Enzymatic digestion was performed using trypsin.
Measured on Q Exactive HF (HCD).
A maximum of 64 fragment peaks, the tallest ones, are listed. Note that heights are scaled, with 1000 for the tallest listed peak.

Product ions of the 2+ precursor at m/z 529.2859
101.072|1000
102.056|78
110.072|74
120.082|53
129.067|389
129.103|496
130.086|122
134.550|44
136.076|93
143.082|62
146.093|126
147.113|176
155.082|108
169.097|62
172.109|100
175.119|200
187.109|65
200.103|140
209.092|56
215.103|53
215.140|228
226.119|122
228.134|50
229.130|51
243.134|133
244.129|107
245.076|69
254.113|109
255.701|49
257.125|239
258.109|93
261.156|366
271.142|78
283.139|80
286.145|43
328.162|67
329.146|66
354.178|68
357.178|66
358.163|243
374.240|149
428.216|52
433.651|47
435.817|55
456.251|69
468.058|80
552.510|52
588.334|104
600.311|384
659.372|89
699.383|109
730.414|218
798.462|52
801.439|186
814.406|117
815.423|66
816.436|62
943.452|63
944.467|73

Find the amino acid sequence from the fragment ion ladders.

Precursor neutral mass is 1056.557 Da (m/z 529.2859, charge state 2+).

y ladder as read from the C-terminus, with water plus a proton (19.018) as the base:
y1 147.113: +128.095 = K
y2 261.156: +114.043 = N
y3 374.240: +113.084 = L/I
y5 588.334: +214.094 = a gap that could be D + V
y6 659.372: +71.038 = A
y7 730.414: +71.042 = A
y8 801.439: +71.025 = A
Spacing between the final y ion and MH+: 256.13 = perhaps Q + Q

The b-ion series, read from the N-terminus, with a start of 1.007 (one proton):
b 129.067: +128.060 = a gap that could be Q, or A + G
b 257.125: +128.058 = Q
b 328.162: +71.037 = A

That gives [128.060]QAAA[214.094]LNK; these steps do not settle the rest. L stands for leucine or isoleucine, which have the same mass.

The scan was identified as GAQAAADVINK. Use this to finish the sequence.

- GA: calculated 128.059, observed 128.060
- DV: calculated 214.095, observed 214.094
Peptide mass: 1056.556 Da (calculated).

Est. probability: 99%
Peak labels: {"a2": 101.072, "b2": 129.067, "y1-H2O": 129.103, "y1-NH3": 130.086, "internal AA": 143.082, "y1": 147.113, "internal AQ-CO": 172.109, "internal DV-CO": 187.109, "internal AQ": 200.103, "internal DV": 215.103, "internal IN": 228.134, "a3": 229.130, "y2-NH3": 244.129, "b3": 257.125, "internal AAD": 258.109, "y2": 261.156, "internal AQA": 271.142, "b4": 328.162, "internal AAAD": 329.146, "internal AADV": 357.178, "y3": 374.240, "y9-H2O 2+": 456.251, "y5": 588.334, "y6": 659.372, "y7": 730.414, "y8": 801.439}